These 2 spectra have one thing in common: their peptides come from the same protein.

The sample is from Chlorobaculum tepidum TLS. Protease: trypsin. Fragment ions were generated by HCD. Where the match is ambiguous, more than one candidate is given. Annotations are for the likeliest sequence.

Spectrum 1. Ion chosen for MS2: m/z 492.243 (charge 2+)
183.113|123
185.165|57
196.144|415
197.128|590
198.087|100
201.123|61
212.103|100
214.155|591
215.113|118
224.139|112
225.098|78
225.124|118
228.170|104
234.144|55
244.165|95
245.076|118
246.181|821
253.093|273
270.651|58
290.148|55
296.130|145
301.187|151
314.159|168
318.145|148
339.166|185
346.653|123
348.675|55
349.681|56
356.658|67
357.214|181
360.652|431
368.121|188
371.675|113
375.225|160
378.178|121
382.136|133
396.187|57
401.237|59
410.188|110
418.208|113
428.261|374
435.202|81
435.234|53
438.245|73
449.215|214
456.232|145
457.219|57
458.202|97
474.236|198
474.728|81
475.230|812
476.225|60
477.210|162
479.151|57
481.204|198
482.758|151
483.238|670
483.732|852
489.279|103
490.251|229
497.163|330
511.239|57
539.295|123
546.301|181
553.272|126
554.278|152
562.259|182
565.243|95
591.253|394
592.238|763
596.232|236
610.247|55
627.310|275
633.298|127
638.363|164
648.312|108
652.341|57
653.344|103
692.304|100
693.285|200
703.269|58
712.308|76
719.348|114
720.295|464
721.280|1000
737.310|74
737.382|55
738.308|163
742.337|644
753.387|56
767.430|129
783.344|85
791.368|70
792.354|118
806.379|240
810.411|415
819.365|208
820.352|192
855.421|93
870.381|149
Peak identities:
214.16: a2
224.14: b2-H2O
225.10: internal-DH-CO
225.12: b2-NH3
228.17: y2-H2O
245.08: internal-DE
246.18: y2
253.09: internal-DH
296.13: b5-H2O++
314.16: y5++
339.17: b3-H2O
357.21: y3-H2O
360.65: b6-H2O++
368.12: internal-DHD
371.68: y6++
375.23: y3
382.14: internal-HDE
410.19: b7-H2O++
476.23: b4-H2O
477.21: b4-NH3
481.20: internal-IDHD
483.24: p-H2O++
483.73: p-NH3++
490.25: y4
497.16: internal-DHDE
591.25: b5-H2O
592.24: b5-NH3
627.31: y5
720.30: b6-H2O
721.28: b6-NH3
738.31: b6
742.34: y6
819.37: b7-H2O
820.35: b7-NH3
855.42: y7
Plausible peptides:
- QIDHDEVK (prob. 99%)

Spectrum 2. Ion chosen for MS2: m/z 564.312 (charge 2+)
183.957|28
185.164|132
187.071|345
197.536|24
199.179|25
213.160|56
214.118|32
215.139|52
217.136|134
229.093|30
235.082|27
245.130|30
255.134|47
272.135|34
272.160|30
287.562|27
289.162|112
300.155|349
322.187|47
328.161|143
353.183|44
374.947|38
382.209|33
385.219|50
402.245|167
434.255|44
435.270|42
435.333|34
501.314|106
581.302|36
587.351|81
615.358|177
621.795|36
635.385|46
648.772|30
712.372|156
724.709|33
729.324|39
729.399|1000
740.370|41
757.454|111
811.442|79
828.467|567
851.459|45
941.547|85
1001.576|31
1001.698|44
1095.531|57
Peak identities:
185.16: internal-LV-CO
187.07: b2
213.16: internal-LV
214.12: internal-VN
229.09: internal-NN
272.14: y2-NH3
272.16: a3
289.16: y2
300.16: b3
328.16: internal-VNN
385.22: y3-NH3
402.25: y3
501.31: y4
615.36: y5
712.37: y6-NH3
729.40: y6
811.44: y7-NH3
828.47: y7
941.55: y8
Plausible peptides:
- DALVNNVINR (prob. 99%)

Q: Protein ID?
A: Sulfite reductase, dissimilatory-type, alpha subunit (dsrA-1, Q8K5E9).

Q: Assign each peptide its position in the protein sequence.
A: QIDHDEVK (255-262), DALVNNVINR (271-280).

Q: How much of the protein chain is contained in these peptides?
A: Coverage by residue: 18 of 416 (4%).